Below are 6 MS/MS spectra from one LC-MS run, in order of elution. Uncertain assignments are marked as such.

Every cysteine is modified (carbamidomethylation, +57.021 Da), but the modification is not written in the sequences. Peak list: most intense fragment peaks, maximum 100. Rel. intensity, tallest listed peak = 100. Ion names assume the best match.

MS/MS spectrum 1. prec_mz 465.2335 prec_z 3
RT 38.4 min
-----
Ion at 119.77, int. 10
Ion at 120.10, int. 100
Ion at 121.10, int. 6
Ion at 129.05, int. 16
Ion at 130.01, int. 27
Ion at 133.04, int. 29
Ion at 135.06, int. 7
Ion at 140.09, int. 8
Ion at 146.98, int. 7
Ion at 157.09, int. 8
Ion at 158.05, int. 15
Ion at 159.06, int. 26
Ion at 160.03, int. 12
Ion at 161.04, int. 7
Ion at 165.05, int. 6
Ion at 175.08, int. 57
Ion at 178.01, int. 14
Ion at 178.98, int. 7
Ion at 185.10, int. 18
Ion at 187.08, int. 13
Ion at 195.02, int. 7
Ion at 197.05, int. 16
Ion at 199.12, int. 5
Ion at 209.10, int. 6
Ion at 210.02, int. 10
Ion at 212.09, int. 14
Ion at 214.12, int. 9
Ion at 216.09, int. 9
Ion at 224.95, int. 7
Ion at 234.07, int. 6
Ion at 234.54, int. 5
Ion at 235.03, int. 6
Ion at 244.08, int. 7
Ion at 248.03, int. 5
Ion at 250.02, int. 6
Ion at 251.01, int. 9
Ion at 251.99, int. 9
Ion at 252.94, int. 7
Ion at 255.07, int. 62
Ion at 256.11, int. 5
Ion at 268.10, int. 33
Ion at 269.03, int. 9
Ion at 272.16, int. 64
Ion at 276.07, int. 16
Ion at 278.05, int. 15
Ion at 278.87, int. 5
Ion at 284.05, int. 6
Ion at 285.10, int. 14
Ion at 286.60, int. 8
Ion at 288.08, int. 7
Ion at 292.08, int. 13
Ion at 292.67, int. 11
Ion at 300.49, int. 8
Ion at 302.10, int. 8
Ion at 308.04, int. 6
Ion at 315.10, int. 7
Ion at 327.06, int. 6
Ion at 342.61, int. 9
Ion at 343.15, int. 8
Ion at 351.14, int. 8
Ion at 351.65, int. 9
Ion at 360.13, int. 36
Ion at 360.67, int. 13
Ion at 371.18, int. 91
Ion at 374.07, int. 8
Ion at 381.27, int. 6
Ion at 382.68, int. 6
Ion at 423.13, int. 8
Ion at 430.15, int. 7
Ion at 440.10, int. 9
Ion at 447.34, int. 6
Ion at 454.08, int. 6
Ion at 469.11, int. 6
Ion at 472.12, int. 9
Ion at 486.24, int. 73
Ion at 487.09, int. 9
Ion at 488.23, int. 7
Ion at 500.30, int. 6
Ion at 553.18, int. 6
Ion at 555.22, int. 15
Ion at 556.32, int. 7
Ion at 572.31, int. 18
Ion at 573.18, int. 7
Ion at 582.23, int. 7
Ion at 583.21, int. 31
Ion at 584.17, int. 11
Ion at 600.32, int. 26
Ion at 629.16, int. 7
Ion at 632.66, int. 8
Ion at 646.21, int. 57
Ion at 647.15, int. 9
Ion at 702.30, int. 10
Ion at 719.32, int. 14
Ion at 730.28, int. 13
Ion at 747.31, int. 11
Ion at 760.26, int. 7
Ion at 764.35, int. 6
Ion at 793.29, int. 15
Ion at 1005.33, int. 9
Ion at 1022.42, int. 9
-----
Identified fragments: imm(F) 120.10; y(1)-H2O 157.09; y(1)-NH3 158.05; imm(W) 159.06; y(1) 175.08; y(2)-NH3 255.07; b(2)-NH3 268.10; y(2) 272.16; b(2) 285.10; y(3) 371.18; y(4) 486.24; y(4) isotope 487.09; y(8)++ 555.22; a(4) 572.31; b(4) 600.32; y(9)++ 632.66; y(5) 646.21; y(5) isotope 647.15; b(5) 747.31; y(6) 793.29; b(7) 1022.42
Proposed peptide: KRWEFCDVPR via the M+1 peak
Assignment confidence: 99%
Theoretical neutral mass: 1391.6768 Da | Share of listed intensity explained: 49% | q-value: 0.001

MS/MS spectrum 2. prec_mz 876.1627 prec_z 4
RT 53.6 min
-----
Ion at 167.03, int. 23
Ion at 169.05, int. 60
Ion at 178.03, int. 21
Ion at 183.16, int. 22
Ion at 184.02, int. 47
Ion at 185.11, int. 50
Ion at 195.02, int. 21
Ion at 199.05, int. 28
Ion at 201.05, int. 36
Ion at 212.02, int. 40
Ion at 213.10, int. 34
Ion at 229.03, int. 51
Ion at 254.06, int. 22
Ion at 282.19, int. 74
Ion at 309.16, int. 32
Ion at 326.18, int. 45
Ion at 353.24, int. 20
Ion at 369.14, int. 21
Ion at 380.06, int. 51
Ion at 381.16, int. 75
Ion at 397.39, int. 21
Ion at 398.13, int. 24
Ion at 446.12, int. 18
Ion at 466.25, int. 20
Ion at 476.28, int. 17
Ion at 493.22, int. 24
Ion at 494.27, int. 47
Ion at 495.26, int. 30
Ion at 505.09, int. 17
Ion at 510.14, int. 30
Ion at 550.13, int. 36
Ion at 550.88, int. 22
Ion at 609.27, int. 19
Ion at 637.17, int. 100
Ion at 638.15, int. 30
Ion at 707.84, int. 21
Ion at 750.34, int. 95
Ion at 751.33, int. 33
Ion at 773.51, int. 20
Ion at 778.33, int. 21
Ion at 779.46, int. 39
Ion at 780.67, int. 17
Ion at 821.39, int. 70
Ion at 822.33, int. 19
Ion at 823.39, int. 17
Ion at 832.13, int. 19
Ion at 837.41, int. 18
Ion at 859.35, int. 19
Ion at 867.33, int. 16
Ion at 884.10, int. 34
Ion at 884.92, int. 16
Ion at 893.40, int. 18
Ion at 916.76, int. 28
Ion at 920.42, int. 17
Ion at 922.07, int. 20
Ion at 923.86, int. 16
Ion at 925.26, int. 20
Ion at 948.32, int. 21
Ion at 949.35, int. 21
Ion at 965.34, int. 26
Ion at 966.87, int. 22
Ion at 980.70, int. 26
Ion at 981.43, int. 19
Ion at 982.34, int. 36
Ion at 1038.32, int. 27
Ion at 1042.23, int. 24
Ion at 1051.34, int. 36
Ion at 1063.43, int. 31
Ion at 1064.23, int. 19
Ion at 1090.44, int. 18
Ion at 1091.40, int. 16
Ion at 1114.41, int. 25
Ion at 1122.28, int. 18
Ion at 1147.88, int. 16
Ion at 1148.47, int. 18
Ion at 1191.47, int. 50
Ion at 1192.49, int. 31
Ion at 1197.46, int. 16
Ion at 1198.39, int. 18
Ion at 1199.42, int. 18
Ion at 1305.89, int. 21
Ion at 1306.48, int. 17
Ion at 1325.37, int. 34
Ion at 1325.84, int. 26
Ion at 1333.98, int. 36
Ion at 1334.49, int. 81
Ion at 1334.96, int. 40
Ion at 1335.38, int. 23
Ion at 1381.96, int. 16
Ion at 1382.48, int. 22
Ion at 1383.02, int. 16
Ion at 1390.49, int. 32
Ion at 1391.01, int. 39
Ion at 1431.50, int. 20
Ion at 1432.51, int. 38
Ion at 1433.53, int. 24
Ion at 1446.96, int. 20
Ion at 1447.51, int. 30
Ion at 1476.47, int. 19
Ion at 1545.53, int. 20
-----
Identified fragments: a(2) 201.05; b(2)-NH3 212.02; b(2) 229.03; b(3) 326.18; a(4) 369.14; b(4)-NH3 380.06; y(3)-NH3 446.12; b(5)-NH3 493.22; b(5) 510.14; y(4) 550.13; b(6) 609.27; y(5) 637.17; y(5) isotope 638.15; y(6) 750.34; y(6) isotope 751.33; y(7) 821.39; y(7) isotope 822.33; y(8) 949.35; y(26)+++ 965.34; y(17)++ 982.34; y(18)++ 1051.34; y(9) 1063.43; y(9) isotope 1064.23; y(11) 1191.47; y(11) isotope 1192.49; y(12) 1306.48; y(24)++ 1334.49; y(25)++ 1391.01; y(26)++ 1446.96
Proposed peptide: NNPAIVIIGN(-17.03)NGQIHYDHQNDGANQALSSCQR
Assignment confidence: 30%
Other candidates: NNPAIVIIGNN(-17.03)GQIHYDHQNDGANQALSSCQR, 20%; NNPAIVIIGNNGQ(-17.03)IHYDHQNDGANQALSSCQR, 15%
The doubt is over which residue is modified.

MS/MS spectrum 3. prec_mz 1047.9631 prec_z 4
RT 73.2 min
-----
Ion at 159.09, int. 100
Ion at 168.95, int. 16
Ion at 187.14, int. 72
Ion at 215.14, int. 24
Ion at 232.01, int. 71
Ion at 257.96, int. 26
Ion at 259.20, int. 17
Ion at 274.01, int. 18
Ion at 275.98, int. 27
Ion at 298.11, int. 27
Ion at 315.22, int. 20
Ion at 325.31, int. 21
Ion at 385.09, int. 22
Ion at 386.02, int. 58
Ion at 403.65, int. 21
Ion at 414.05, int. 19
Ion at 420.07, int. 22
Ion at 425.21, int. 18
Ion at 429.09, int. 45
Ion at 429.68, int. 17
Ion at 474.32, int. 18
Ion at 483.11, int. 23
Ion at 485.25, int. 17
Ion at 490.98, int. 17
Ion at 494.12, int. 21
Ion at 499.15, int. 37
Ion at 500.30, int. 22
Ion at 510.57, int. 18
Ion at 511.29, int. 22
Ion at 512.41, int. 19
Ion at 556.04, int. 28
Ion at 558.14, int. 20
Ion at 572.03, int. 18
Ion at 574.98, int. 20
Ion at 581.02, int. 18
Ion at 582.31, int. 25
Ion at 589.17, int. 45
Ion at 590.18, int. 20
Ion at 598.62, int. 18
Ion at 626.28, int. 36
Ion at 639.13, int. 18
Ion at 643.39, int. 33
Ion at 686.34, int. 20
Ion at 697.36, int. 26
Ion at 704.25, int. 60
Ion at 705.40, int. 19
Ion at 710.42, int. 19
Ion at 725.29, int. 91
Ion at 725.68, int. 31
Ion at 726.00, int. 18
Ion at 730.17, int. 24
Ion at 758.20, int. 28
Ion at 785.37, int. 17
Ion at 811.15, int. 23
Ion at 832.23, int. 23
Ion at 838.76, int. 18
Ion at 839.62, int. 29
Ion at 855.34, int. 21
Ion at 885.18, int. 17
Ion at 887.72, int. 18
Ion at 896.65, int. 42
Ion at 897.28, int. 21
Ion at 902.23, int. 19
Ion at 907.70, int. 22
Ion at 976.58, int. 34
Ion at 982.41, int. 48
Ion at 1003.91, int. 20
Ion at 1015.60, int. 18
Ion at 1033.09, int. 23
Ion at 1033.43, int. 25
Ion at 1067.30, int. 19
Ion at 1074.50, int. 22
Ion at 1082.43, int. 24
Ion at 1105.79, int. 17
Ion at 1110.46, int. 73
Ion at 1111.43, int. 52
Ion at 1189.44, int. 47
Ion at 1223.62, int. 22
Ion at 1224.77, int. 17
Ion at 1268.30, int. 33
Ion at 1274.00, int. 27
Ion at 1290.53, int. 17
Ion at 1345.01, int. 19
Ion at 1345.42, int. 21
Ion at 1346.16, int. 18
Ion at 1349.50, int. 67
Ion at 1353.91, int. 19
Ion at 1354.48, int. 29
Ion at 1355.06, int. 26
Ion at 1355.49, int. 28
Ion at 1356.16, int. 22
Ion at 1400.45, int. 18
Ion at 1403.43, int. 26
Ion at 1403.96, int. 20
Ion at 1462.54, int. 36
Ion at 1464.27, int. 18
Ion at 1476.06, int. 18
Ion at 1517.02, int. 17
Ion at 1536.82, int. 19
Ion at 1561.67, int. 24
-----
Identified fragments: imm(W) 159.09; a(2) 187.14; y(4)++ or b(2) 215.14; y(4) 429.09; y(5) 589.17; y(5) isotope 590.18; b(5) 626.28; a(6) 697.36; y(6) 704.25; y(6) isotope 705.40; b(6) 725.29; y(7) 832.23; y(16)++ 976.58; b(8) 982.41; y(17)++ 1033.09; y(9) 1074.50; y(18)++ or a(9) 1082.43; b(9) 1110.46; b(9) isotope 1111.43; y(10) 1189.44; b(10) 1223.62; b(10) isotope 1224.77; y(22)++ 1274.00; y(11) 1349.50; y(23)++ 1354.48; b(23)-H2O++ 1355.06; y(24)++ 1403.43; y(12) 1462.54; y(13) 1561.67
Proposed peptide: DVWKPVPCQICVCDN(-17.03)GNVLCDDVICDELKDCPNAK
Assignment confidence: 35%
Other candidates: DVWKPVPCQICVCDNGN(-17.03)VLCDDVICDELKDCPNAK, 35%
The doubt is over which residue is modified.

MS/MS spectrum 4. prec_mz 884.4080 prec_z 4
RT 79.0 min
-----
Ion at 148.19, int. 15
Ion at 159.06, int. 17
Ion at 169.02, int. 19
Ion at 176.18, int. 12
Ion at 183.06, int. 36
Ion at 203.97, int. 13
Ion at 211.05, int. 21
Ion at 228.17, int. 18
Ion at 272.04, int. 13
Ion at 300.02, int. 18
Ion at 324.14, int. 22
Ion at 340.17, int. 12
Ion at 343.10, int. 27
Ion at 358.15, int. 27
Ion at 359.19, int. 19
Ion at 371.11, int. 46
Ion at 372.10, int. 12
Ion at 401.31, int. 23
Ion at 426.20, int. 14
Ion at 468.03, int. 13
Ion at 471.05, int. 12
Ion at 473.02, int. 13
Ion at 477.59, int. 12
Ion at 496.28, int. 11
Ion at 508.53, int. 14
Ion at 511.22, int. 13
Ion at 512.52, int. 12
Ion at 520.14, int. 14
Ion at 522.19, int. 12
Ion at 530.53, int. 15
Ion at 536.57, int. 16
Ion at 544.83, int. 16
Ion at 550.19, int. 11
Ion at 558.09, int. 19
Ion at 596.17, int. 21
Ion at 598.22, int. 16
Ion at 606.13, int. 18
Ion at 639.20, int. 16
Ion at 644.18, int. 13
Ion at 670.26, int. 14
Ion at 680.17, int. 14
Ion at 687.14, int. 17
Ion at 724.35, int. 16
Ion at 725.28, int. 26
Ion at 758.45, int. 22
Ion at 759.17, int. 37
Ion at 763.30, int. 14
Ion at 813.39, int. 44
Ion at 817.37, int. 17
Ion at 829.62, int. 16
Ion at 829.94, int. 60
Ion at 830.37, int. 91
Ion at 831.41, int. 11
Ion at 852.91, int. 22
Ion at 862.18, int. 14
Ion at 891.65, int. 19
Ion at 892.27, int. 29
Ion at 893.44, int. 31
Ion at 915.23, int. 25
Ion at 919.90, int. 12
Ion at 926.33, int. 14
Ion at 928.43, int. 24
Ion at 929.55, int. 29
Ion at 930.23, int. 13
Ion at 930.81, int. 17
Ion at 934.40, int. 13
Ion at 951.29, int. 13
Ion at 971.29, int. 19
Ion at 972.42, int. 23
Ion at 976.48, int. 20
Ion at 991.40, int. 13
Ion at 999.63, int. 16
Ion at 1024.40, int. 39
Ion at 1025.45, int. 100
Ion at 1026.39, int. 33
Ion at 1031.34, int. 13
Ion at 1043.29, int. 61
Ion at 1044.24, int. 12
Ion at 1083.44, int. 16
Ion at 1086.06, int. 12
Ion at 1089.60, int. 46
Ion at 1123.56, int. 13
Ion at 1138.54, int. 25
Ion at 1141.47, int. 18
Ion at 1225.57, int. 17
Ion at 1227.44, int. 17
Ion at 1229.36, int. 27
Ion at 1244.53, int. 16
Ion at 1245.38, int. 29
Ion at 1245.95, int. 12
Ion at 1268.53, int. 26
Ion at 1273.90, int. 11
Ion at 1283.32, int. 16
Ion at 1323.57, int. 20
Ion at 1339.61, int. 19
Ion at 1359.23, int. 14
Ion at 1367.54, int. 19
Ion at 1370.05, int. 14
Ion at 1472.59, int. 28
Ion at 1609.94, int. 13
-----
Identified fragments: y(2) 272.04; b(3) 426.20; b(9)++ 522.19; b(5) 687.14; y(7) 813.39; b(7) 915.23; y(8) 928.43; b(8) 972.42; y(9) 1025.45; y(9) isotope 1026.39; b(9) 1043.29; b(9) isotope 1044.24; y(10) 1138.54; y(11) 1225.57; b(13) 1472.59
Proposed peptide: HQCTCIDGAVGCIPLCPQELSLPN(+0.98)LGCPNPR
Assignment confidence: 65%
Other candidates: HQCTCIDGAVGCIPLCPQELSLPNLGCPN(+0.98)PR, 15%
The doubt is over which residue is modified.

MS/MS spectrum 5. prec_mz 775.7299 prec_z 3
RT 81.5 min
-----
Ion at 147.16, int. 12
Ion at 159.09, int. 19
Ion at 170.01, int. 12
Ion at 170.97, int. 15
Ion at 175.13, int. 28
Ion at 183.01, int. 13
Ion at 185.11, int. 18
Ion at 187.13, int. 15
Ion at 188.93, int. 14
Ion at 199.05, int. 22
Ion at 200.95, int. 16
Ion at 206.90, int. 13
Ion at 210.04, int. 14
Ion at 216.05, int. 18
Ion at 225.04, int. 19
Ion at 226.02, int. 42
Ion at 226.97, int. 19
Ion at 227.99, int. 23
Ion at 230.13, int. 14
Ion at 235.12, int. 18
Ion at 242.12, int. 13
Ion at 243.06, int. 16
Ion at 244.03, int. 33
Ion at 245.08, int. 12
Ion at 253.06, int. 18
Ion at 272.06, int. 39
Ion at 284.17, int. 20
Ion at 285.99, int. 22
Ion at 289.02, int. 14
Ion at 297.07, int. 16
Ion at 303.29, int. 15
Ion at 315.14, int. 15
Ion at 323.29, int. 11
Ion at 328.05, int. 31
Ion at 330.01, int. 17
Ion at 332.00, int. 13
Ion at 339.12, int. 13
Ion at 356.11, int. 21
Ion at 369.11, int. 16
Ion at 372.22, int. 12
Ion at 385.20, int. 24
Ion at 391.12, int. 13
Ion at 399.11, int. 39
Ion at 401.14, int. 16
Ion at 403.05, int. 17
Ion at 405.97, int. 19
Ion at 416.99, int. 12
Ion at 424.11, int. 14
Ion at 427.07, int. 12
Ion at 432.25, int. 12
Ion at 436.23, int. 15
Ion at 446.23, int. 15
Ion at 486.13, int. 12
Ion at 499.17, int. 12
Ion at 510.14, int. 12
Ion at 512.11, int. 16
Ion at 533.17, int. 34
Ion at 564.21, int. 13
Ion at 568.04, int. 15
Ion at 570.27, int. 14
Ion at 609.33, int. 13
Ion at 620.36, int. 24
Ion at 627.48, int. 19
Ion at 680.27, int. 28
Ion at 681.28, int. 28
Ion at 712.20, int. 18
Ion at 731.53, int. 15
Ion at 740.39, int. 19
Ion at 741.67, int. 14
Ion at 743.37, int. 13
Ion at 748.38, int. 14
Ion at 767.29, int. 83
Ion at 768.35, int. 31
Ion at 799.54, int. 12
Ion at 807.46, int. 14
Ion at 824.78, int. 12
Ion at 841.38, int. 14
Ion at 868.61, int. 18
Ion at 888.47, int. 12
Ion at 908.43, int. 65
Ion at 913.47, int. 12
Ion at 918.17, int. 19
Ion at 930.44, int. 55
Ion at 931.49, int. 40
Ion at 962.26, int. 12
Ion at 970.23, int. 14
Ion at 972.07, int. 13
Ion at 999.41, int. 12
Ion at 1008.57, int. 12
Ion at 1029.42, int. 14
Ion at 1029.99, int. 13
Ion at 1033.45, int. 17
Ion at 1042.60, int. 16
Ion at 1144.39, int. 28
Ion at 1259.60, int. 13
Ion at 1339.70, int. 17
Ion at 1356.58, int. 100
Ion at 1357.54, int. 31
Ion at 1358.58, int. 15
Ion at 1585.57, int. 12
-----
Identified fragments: b(1) 159.09; y(1) 175.13; a(2) 244.03; b(2) 272.06; b(3) 385.20; y(4) 446.23; y(5) 533.17; y(6) 680.27; y(7) 767.29; y(7) isotope 768.35; y(16)++ or y(8)-NH3 913.47; y(8) 930.44; y(8) isotope 931.49; y(9) 1029.42; y(10) 1144.39
Proposed peptide: (+43.01)-DILDQITKPNDVYSFSLASR
Assignment confidence: 90%
Theoretical neutral mass: 2324.1648 Da | Share of listed intensity explained: 24% | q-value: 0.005

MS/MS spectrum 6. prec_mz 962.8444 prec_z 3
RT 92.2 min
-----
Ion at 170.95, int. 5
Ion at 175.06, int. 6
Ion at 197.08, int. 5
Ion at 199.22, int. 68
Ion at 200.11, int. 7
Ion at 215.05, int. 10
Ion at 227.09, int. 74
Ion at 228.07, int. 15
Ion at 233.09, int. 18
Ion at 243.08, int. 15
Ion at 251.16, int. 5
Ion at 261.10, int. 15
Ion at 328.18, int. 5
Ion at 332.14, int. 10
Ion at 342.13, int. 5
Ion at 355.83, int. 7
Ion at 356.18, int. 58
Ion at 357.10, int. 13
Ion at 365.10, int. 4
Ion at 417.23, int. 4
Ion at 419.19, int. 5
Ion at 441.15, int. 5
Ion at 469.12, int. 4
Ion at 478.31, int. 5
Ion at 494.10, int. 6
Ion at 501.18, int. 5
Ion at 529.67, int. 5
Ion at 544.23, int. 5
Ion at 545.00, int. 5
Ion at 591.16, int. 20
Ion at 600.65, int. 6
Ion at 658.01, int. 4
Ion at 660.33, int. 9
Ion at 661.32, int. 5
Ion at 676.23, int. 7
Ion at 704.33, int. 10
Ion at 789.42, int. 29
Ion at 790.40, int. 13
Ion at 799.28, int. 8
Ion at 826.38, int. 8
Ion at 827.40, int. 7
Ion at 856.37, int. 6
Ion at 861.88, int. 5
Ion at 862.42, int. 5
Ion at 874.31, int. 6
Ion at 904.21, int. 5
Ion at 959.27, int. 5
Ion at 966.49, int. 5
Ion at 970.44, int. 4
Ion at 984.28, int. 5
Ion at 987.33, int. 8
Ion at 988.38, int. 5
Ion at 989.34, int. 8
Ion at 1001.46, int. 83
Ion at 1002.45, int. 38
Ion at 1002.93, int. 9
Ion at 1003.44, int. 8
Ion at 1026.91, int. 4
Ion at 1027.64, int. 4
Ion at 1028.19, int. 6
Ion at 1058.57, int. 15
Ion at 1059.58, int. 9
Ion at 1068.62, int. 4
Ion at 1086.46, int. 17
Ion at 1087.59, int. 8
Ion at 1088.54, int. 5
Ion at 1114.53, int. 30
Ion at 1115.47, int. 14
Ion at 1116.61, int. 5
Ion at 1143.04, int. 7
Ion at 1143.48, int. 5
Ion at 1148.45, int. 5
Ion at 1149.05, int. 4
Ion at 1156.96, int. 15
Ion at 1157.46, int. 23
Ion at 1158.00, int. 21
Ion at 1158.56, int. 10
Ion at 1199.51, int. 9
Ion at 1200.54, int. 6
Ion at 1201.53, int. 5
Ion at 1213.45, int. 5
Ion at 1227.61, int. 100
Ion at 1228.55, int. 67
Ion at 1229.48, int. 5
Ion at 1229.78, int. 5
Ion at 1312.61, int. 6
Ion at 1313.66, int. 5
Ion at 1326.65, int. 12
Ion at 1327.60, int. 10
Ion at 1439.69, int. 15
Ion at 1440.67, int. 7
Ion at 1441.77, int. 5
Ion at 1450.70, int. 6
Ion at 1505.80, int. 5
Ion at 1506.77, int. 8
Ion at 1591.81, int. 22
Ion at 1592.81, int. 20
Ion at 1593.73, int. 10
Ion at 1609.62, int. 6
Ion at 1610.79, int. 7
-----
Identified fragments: none made
Proposed peptide: unassigned

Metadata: Protein cleavage by trypsin. Fragmentation: HCD. Fragment tolerance: 0.5 m/z.